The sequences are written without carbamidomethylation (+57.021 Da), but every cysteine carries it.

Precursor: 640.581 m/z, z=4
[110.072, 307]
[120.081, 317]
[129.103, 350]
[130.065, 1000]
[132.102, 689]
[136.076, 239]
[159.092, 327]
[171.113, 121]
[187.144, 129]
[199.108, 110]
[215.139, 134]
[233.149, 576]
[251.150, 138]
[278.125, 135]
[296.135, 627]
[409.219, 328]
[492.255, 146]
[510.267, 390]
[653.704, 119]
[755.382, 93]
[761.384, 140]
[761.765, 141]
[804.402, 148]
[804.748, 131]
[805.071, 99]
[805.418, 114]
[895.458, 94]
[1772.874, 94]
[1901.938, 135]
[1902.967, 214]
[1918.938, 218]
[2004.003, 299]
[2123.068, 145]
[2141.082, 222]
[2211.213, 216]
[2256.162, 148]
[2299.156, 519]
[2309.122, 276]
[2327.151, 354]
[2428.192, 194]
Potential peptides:
* ASHLTPAVYARLCDKTTPTGWTL - 90%
Modified residues: only the fixed ones
Chemical formula: C114H179N31O34S
From protein: Creatine kinase U-type, mitochondrial (Ckmt1, P30275)
Location: 65-87
Taxon: Mus musculus
Order not fixed by the main ion series: A1-H3, P6-G20
Explained peaks:
110.07  imm(H)
132.10  y1
136.08  imm(Y)
159.09  imm(W)
171.11  int. AV
199.11  int. TP
215.14  y2-H2O
233.15  y2
251.15  int. HL
278.13  b3-H2O
296.14  b3
409.22  b4
492.26  b5-H2O
510.27  b5
2123.07  b20-H2O
2141.08  b20
2299.16  a21
2309.12  b21-H2O
2327.15  b21
2428.19  b22

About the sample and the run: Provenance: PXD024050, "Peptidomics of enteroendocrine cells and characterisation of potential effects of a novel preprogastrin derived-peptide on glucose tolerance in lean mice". Organism(s): Mus musculus. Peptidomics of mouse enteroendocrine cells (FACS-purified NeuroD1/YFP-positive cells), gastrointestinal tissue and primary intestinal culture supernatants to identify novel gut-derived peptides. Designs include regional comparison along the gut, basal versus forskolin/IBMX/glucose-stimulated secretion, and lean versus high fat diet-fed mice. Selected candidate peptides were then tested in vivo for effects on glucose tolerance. Proteolytic digestion was not part of the sample preparation. Acquired on Q Exactive.